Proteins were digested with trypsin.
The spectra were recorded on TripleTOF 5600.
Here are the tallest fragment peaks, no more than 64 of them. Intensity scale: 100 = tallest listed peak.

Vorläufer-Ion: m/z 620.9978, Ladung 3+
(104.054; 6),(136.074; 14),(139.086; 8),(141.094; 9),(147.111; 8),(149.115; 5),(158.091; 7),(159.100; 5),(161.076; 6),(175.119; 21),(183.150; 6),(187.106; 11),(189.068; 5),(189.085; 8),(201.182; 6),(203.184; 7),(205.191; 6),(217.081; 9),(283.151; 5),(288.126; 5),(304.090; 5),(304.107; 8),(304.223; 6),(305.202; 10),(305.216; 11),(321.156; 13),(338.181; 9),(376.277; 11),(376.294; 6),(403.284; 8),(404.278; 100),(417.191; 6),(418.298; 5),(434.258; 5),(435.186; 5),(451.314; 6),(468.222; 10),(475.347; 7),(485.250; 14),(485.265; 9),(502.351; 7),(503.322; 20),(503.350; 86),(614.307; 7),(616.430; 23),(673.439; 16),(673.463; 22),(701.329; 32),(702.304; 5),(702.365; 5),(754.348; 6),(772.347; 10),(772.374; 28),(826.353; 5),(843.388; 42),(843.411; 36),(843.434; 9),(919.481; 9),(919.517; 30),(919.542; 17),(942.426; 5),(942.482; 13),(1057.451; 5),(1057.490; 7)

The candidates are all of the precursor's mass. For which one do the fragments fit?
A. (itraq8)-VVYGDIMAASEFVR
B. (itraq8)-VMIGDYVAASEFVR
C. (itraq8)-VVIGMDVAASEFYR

C: (itraq8)-VVIGMDVAASEFYR. The b and y ion matches total 3 for A, 2 for B and 13 for C.

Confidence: confident
Peaks accounted for: 104.054 is Imm-M, 136.074 is Imm-Y, 158.091 is y1-17, 161.076 is int GM-28, 175.119 is y1, 189.068 is int GM, 189.085 is int SE-28, 217.081 is int SE, 321.156 is y2-17, 338.181 is y2, 404.278 is b1, 435.186 is int ASEF, 468.222 is y3-17, 475.347 is a2, 485.250 is y3, 503.350 is b2, 616.430 is b3, 673.463 is b4, 701.329 is y5, 754.348 is y6-18, 772.374 is y6, 843.388 is y7, 919.517 is b6, 942.482 is y8, 1057.490 is y9